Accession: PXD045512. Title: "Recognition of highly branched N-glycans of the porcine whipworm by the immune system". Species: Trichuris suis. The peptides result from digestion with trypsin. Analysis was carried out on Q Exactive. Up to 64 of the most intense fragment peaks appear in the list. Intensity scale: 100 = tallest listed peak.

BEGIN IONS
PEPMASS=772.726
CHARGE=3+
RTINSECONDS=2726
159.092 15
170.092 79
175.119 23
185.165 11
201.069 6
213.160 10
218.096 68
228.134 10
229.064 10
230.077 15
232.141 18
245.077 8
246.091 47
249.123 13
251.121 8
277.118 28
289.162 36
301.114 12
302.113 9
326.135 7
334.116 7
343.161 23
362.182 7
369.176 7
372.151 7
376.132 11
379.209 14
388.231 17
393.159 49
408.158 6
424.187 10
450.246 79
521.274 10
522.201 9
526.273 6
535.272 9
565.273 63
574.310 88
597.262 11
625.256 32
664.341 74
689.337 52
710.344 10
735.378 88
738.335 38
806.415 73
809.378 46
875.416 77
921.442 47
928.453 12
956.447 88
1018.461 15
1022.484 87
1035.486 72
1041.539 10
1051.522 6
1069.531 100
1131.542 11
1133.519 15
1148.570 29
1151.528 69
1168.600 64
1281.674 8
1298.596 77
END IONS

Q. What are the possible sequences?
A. DESVGHIAFLVLNDAAVDAFGR
ID confidence: secure, 99%

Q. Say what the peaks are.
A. 175.119 -> y1, 185.165 -> internal LV-CO, 213.160 -> internal LV, 228.134 -> internal LN, 230.077 -> internal ND, 232.141 -> y2, 245.077 -> b2, 301.114 -> internal NDA, 343.161 -> internal LND, 362.182 -> y3-NH3, 372.151 -> internal NDAA, 379.209 -> y3, 450.246 -> y4, 535.272 -> b10^2+, 565.273 -> y5, 597.262 -> a6, 625.256 -> b6, 664.341 -> y6, 710.344 -> a7, 735.378 -> y7, 738.335 -> b7, 806.415 -> y8, 809.378 -> b8, 921.442 -> y9, 928.453 -> a9, 956.447 -> b9, 1018.461 -> y10-NH3, 1035.486 -> y10, 1041.539 -> a10, 1051.522 -> b10-H2O, 1069.531 -> b10, 1131.542 -> y11-NH3, 1148.570 -> y11, 1168.600 -> b11, 1281.674 -> b12